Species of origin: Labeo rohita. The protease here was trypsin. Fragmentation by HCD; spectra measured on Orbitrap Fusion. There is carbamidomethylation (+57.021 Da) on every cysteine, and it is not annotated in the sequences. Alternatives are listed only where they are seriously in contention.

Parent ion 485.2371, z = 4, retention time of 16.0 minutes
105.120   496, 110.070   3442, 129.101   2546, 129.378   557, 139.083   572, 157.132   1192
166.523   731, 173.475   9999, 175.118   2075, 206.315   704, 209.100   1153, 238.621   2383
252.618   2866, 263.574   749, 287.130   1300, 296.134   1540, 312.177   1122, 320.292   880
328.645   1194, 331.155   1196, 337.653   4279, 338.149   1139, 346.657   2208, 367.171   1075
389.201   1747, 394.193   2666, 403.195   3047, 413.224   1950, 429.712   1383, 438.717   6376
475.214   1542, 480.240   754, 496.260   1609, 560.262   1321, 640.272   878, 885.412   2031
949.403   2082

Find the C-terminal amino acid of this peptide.
Arginine, R.

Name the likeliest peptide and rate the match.
HAASHSTLAIGSGSTM[Oxidation]THR
Probability correct: 99%
Lower-ranked matches: none in contention

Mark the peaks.
Imm-H 110.070
y1 175.118
b2 209.100
b5²⁺ 252.618
b6-H2O²⁺ 287.130
b6²⁺ 296.134
y2 312.177
y5²⁺ 331.155
b7-H2O²⁺ 337.653
b7²⁺ 346.657
b4 367.171
b8-H2O²⁺ 394.193
b8²⁺ 403.195
y3 413.224
b9-H2O²⁺ 429.712
b9²⁺ 438.717
y9²⁺ 475.214
y4-CH4SO 496.260
y4 560.262
y9-CH4SO 885.412
y9 949.403

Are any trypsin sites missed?
None present.

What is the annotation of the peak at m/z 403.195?
The ion observed at m/z 403.195 is b8²⁺. It represents the first 8 residues (HAASHSTL), charge 2+.

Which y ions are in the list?
y1, y2, y3, y4, y5 and y9.